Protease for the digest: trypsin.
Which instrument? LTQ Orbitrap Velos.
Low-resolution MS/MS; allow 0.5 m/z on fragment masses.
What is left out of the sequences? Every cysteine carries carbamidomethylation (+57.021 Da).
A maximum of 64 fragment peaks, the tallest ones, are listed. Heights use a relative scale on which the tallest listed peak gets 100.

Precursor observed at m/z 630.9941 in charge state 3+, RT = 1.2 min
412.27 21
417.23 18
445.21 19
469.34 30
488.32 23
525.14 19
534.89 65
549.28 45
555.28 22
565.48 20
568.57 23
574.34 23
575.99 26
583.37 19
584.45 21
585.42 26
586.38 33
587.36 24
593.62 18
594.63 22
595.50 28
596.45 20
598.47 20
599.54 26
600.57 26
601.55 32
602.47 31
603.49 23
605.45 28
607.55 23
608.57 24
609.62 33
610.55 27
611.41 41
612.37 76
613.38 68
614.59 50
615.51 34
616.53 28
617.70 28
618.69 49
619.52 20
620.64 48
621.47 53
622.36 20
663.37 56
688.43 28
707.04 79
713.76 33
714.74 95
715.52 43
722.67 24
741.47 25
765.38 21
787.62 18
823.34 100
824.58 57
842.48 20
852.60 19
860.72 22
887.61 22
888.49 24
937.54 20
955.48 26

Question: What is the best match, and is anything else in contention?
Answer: AVLQSEITLLCNPNYR (high)

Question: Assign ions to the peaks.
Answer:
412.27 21 b4
417.23 18 unassigned
445.21 19 unassigned
469.34 30 unassigned
488.32 23 unassigned
525.14 19 unassigned
534.89 65 b10^2
549.28 45 y4
555.28 22 unassigned
565.48 20 unassigned
568.57 23 unassigned
574.34 23 unassigned
575.99 26 y9^2
583.37 19 unassigned
584.45 21 unassigned
585.42 26 unassigned
586.38 33 unassigned
587.36 24 unassigned
593.62 18 unassigned
594.63 22 unassigned
595.50 28 unassigned
596.45 20 unassigned
598.47 20 unassigned
599.54 26 unassigned
600.57 26 unassigned
601.55 32 unassigned
602.47 31 unassigned
603.49 23 unassigned
605.45 28 unassigned
607.55 23 unassigned
608.57 24 unassigned
609.62 33 unassigned
610.55 27 unassigned
611.41 41 unassigned
612.37 76 unassigned
613.38 68 unassigned
614.59 50 unassigned
615.51 34 unassigned
616.53 28 unassigned
617.70 28 unassigned
618.69 49 unassigned
619.52 20 unassigned
620.64 48 unassigned
621.47 53 unassigned
622.36 20 unassigned
663.37 56 y5
688.43 28 unassigned
707.04 79 unassigned
713.76 33 unassigned
714.74 95 unassigned
715.52 43 unassigned
722.67 24 unassigned
741.47 25 b7
765.38 21 unassigned
787.62 18 unassigned
823.34 100 y6
824.58 57 unassigned
842.48 20 b8
852.60 19 unassigned
860.72 22 unassigned
887.61 22 unassigned
888.49 24 unassigned
937.54 20 unassigned
955.48 26 b9

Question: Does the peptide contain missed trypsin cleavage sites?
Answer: Zero.

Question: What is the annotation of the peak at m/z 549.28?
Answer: It is y4 at m/z 549.28: the last 4 residues (PNYR), charge 1+.

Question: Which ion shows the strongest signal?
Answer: At m/z 823.34 the ion is y6, which denotes the last 6 residues (CNPNYR), charge 1+.